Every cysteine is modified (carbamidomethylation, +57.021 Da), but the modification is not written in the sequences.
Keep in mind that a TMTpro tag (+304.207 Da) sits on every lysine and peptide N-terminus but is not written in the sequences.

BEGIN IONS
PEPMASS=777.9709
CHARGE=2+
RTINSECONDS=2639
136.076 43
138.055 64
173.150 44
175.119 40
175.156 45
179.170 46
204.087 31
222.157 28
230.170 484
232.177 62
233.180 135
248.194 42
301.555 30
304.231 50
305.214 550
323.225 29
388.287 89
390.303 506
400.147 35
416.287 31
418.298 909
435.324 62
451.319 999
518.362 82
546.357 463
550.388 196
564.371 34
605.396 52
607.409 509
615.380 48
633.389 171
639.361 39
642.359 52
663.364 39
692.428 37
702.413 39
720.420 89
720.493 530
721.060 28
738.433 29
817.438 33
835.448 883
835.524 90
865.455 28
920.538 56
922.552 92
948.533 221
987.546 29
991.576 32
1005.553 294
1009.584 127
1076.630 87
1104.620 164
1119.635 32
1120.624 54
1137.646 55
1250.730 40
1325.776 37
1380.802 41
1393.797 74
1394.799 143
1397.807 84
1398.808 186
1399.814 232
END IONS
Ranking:
1. LQSSDLGVK - firm, 99%
Monoisotopic mass: 1553.9274 Da
Error: -0.1 ppm
Explained intensity: 75%
Backbone bonds with an ion: 8 of 8
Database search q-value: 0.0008
Measured neutral mass: 1553.927 Da
Order not fixed by the main ion series: none
Peaks accounted for:
y1 451.319
b1 418.298
b5 835.448
cleaved tag 305.214
y4 720.493
y3 607.409
a1 390.303
b2 546.357
b7 1005.553
b6 948.533
y2 550.388
b3 633.389
b8 1104.620
y7 1009.584
y6 922.552
y5 835.524
b4 720.420
a8 1076.630
a2 518.362
a6 920.538
y8 1137.646
y8-NH3 1120.624
a3 605.396
b3-H2O 615.380
b4-H2O 702.413
a4 692.428
b5-H2O 817.438
y7-H2O 991.576
y8-H2O 1119.635
b7-H2O 987.546

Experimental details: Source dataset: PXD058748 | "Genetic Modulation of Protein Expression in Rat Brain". Derived from Rattus norvegicus. The digesting enzyme was trypsin. Peptides were fragmented with HCD and the spectra were recorded on Orbitrap Fusion.